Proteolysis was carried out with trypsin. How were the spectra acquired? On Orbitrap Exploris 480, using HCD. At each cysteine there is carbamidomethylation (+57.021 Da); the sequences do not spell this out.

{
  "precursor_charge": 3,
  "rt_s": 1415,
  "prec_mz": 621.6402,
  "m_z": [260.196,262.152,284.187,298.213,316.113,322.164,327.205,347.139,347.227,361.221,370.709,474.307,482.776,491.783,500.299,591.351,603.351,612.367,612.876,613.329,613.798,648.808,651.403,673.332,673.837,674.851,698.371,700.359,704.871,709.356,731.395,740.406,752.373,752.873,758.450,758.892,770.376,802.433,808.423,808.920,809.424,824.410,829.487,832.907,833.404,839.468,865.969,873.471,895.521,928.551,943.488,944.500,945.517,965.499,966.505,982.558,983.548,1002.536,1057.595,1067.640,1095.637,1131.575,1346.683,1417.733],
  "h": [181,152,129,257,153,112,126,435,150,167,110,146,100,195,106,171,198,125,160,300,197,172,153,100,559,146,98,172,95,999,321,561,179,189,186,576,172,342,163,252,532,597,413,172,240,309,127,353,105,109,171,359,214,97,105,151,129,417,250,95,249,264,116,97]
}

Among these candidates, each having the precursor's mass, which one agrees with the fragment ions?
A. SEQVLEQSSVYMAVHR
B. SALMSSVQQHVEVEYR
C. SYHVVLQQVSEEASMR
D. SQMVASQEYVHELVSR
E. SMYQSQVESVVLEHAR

D
For the b and y ions, the match counts are 1 for A, 0 for B, 1 for C, 16 for D and 0 for E.

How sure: almost certain
Assigned peaks: 262.152 y2; 347.139 b3; 361.221 y3; 370.709 y6++; 474.307 y4; 603.351 y5; 673.837 y11++; 700.359 y12-H2O++; 709.356 y12++; 740.406 y6; 758.892 y13++; 824.410 y14++; 839.468 y7; 1002.536 y8; 1131.575 y9; 1346.683 y11; 1417.733 y12